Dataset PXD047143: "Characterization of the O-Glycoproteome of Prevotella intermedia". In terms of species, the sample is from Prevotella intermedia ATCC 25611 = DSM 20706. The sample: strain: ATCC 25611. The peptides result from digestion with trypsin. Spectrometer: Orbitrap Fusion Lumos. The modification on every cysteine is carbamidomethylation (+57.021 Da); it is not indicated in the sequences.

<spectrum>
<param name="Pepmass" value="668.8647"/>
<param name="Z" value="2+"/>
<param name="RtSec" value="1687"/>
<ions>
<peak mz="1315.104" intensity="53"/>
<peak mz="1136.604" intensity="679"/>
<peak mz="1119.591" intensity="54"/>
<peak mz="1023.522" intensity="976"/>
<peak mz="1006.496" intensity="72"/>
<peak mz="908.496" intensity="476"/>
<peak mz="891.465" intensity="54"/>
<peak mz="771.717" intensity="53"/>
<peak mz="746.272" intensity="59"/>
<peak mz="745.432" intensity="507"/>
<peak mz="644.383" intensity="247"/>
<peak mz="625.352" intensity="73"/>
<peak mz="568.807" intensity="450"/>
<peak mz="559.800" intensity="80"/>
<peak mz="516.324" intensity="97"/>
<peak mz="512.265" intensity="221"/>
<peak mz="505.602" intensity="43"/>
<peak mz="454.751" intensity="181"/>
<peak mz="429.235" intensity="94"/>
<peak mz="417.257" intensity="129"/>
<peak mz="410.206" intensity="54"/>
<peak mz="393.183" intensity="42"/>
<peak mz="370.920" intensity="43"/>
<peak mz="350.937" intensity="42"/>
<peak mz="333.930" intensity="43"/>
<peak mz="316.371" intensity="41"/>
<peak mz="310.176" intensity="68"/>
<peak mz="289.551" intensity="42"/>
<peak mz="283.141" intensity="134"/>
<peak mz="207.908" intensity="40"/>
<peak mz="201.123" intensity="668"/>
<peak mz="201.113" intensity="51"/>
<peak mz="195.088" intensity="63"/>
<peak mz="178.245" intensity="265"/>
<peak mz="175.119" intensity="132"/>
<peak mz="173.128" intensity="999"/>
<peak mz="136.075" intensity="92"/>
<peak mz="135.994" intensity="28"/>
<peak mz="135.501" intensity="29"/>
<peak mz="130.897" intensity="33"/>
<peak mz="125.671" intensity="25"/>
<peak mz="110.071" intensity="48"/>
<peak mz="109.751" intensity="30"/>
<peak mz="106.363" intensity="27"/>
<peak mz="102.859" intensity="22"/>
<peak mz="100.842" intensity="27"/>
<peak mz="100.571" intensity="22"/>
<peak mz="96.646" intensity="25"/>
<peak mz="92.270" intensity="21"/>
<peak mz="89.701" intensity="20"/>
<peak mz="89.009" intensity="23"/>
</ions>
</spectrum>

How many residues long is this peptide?
Peptide length = 11 residues.

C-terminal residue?
The residue is arginine (R).

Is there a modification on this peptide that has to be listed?
No modifications to list.

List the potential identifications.
SIIDYTQVNKR
Certainty: 0.99
Not ruled out: none close

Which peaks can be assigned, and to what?
Y immonium (136.075), a2 (173.128), y1 (175.119), b2 (201.123), y3 (417.257), b4 (429.235), y7^2 (454.751), y8^2 (512.265), y4 (516.324), y9-H2O^2 (559.800), y9^2 (568.807), y10^2 (625.352), y5 (644.383), y6 (745.432), y7-NH3 (891.465), y7 (908.496), y8-NH3 (1006.496), y8 (1023.522), y9 (1136.604)

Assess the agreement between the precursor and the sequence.
From the calculated m/z, 668.8646, an error of +0.1 ppm follows.

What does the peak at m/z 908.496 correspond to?
For m/z 908.496, the assignment is y7: the last 7 residues (YTQVNKR), charge 1+.